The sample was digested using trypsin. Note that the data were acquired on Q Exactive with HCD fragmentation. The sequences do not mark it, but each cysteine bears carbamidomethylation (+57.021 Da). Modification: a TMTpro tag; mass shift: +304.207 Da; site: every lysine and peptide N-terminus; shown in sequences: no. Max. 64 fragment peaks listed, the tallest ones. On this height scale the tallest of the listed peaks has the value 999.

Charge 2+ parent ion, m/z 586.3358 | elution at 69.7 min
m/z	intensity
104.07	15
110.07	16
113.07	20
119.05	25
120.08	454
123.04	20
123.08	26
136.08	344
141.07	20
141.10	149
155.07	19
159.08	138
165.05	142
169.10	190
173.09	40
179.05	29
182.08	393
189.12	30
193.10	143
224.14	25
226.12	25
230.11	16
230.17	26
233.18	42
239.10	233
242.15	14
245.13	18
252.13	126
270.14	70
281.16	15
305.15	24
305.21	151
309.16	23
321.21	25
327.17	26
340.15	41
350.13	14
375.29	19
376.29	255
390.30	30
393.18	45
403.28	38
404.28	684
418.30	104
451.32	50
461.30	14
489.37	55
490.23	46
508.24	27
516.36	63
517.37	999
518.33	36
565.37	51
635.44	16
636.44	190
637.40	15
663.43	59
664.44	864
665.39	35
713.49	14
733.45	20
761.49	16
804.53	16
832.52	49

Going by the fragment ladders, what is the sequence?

The precursor has m/z 586.3358 and charge 2+, which gives a neutral mass of 1170.657 Da.

y series, C-terminal end first, starting from the mass of water plus a proton (19.018):
y1 182.08: +163.06 = Y
y2 239.10: +57.02 = G
y3 340.15: +101.05 = T
y5 508.24: +168.09 = a gap that could be A + P
Going from the last y ion to the whole peptide (MH+): 663.42 = a gap of unknown composition

Reading from the N-terminal end, the b series starts at a proton (1.007):
b1 404.28: +403.27 = V with the terminal +304.21
b2 517.37: +113.09 = L/I
b3 664.44: +147.07 = F
b4 761.49: +97.05 = P
b5 832.52: +71.03 = A
From the last b ion up to MH+ less water: 321.13 = a gap of unknown composition

Record: peptide VLFPATGY, matched; mass 1170.661 Da, calculated. The steps do not tell L from I, so the letters chosen there are not shown by the ladders.

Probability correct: 99%
Peaks accounted for: 120.08 [F immonium]; 136.08 [Y immonium]; 141.07 [internal-TG-H2O]; 141.10 [internal-PA-CO]; 159.08 [internal-TG]; 169.10 [internal-PA]; 173.09 [internal-AT]; 182.08 [y1]; 230.11 [internal-ATG]; 239.10 [y2]; 245.13 [internal-FP]; 252.13 [internal-PAT-H2O]; 270.14 [internal-PAT]; 305.21 [intact tag]; 327.17 [internal-PATG]; 340.15 [y3]; 376.29 [a1]; 393.18 [y4-H2O]; 404.28 [b1]; 489.37 [a2]; 490.23 [y5-H2O]; 508.24 [y5]; 517.37 [b2]; 636.44 [a3]; 664.44 [b3]; 761.49 [b4]; 804.53 [a5]; 832.52 [b5]